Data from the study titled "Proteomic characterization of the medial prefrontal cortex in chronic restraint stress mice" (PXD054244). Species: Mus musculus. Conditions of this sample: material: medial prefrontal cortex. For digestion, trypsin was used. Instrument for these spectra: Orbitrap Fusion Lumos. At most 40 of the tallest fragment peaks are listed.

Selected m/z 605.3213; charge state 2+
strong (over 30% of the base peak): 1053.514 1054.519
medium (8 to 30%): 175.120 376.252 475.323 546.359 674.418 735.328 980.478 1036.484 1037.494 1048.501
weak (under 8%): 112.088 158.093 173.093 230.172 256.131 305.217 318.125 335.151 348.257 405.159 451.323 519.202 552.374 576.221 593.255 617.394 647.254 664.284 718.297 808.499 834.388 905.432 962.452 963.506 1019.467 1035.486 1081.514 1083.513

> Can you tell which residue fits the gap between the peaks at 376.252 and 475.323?
Measured gap 99.071 versus residue mass 99.068: a match to valine (V).

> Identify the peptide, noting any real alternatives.
1) [TMTpro]-AVAAGNSC[Carbamidomethyl]R (0.99)

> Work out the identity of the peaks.
112.088 imm. R-NH3 | 158.093 y1-NH3+ | 175.120 y1+ | 305.217 whole tag | 318.125 y2-NH3+ | 335.151 y2+ | 348.257 a1+ | 376.252 b1+ | 405.159 y3-NH3+ | 475.323 b2+ | 519.202 y4-NH3+ | 546.359 b3+ | 576.221 y5-NH3+ | 593.255 y5+ | 617.394 b4+ | 647.254 y6-NH3+ | 664.284 y6+ | 674.418 b5+ | 718.297 y7-NH3+ | 735.328 y7+ | 834.388 y8+

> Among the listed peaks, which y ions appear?
y1, y2, y5, y6, y7 and y8.

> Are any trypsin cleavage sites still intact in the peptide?
No, none.

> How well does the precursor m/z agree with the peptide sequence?
The calculated m/z comes out at 605.3201, for an error of +2.0 ppm.

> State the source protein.
Talin-1 (Tln1, P26039), residues 2189 to 2197; number of other genes with the same peptide: 1.